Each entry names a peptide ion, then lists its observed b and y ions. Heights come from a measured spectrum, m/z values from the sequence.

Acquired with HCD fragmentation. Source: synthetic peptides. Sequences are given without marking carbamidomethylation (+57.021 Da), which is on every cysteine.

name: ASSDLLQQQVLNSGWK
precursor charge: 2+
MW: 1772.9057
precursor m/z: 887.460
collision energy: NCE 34
ProductMz,Relative,Ion
147.113,449,y1
159.076,432,b2
333.192,283,y2
361.135,709,b4
390.214,329,y3
474.219,572,b5
477.246,653,y4
530.283,145,y9(2+)
587.304,134,b6
591.289,925,y5
704.373,999,y6
715.362,159,b7
803.441,623,y7
931.500,385,y8
1059.558,517,y9
1187.617,627,y10
1300.701,435,y11

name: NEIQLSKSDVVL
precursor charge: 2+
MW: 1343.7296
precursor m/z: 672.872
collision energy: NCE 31
ProductMz,Relative,Ion
132.102,166,y1
231.170,382,y2
244.093,999,b2
357.177,520,b3
450.743,17,b8(2+)
485.235,174,b4
508.256,175,b9(2+)
557.791,32,b10(2+)
598.320,182,b5
660.393,49,y6
685.352,99,b6
747.425,191,y7
813.446,45,b7
860.509,149,y8
900.479,25,b8
988.567,159,y9
1015.505,602,b9
1101.651,88,y10
1114.574,439,b10
1213.642,21,b11

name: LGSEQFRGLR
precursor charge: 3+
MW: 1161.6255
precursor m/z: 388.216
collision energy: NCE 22
ProductMz,Relative,Ion
171.113,46,b2
175.119,9,y1
288.203,4,y2
324.701,7,y5(2+)
388.730,87,y6(2+)
453.251,25,y7(2+)
496.767,309,y8(2+)
525.278,999,y9(2+)

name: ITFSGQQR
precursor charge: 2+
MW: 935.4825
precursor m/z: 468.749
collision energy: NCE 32
ProductMz,Relative,Ion
175.119,65,y1
215.139,245,b2
288.148,7,y5(2+)
303.178,28,y2
361.683,43,y6(2+)
412.206,7,y7(2+)
431.236,28,y3
449.239,4,b4
488.258,269,y4
575.290,654,y5
634.320,1,b6
722.358,999,y6
823.406,432,y7

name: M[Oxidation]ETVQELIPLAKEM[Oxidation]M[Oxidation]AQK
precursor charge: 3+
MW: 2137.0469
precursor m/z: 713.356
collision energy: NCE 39
ProductMz,Relative,Ion
147.113,308,y1
275.171,71,y2
277.085,999,b2
346.208,103,y3
378.133,421,b3
385.165,45,y6(2+)
449.212,100,y7(2+)
477.201,102,b4
484.731,99,y8(2+)
493.244,127,y4
541.273,109,y9(2+)
589.799,294,y10(2+)
605.260,90,b5
640.279,95,y5
734.303,223,b6
823.412,55,b14(2+)
847.387,41,b7
897.417,130,y7
968.454,297,y8
1081.538,60,y9
1178.591,359,y10
1291.675,29,y11